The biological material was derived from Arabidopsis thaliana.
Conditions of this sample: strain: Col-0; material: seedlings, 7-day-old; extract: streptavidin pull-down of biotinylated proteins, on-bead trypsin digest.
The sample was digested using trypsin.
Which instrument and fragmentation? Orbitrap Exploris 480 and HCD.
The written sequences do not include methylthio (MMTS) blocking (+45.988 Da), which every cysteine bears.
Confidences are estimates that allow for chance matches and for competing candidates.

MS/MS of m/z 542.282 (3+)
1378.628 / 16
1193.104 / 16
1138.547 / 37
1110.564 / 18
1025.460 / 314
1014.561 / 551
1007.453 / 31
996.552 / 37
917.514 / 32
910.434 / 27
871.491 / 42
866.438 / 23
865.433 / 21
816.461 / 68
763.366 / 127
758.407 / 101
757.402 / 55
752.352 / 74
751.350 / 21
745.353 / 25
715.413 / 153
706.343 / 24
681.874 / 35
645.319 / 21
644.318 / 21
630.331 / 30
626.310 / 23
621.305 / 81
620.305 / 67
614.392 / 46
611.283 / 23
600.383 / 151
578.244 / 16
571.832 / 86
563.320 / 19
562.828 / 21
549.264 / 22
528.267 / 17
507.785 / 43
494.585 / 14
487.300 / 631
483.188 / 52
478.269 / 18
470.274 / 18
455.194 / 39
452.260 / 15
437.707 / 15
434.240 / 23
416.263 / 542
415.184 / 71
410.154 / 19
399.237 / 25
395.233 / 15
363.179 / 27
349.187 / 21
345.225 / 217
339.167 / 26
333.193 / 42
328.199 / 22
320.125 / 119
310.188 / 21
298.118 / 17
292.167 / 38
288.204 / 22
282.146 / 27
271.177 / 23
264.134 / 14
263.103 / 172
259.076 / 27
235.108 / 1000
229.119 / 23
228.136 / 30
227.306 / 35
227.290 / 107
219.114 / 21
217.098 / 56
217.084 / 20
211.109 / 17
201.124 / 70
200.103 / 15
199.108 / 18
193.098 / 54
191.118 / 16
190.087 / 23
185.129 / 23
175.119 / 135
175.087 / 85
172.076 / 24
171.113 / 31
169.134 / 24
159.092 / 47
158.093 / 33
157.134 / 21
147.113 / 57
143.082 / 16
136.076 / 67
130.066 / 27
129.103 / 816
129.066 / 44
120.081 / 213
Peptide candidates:
- DFGYKPTTDLAAGLR (very strong, 99%)
PTMs: none | Monoisotopic mass: 1623.8257 Da | Share of listed intensity explained: 67% | Cleavages seen: 13 of 14 | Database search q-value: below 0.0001 | Protein match: UDP-glucuronate 4-epimerase 6 (GAE6, Q9LIS3) | Protein positions: 419-433 | Residues the ladder does not order: D1-F2
Annotated peaks:
y(1) +R	175.119
y(2) +L	288.204
y(3) +G	345.225
y(4) +A	416.263
y(5) +A	487.300
y(6) +L	600.383
y(7) +D	715.413
y(8) +T	816.461
y(9) +T	917.514
y(10) +P	1014.561
y(10)^2	507.785
y(11)^2 +K	571.832
y(13)^2 +GY	681.874
b(2) +DF	263.103
b(3) +G	320.125
b(4) +Y	483.188
b(5) +K	611.283
b(8) +PTT	910.434
b(9) +D	1025.460
b(10) +L	1138.547
y(1)-17	158.093
y(2)-17	271.177
y(3)-17	328.199
y(4)-17	399.237
y(5)-17	470.274
y(10)-18	996.552
y(11)-18^2	562.828
y(11)-17^2	563.320
b(9)-18	1007.453
a(2)	235.108
a(4)	455.194
internal-AG	129.066
internal-AA	143.082
internal-LA-28	157.134
internal-GL	171.113
internal-LA	185.129
internal-PT	199.108
internal-AAG	200.103
internal-DL-28	201.124
internal-TD	217.084
internal-DL	229.119
internal-YK	292.167
internal-GYK	349.187
internal-PTTD	415.184
internal-PTTDL	528.267
immonium F	120.081
immonium Y	136.076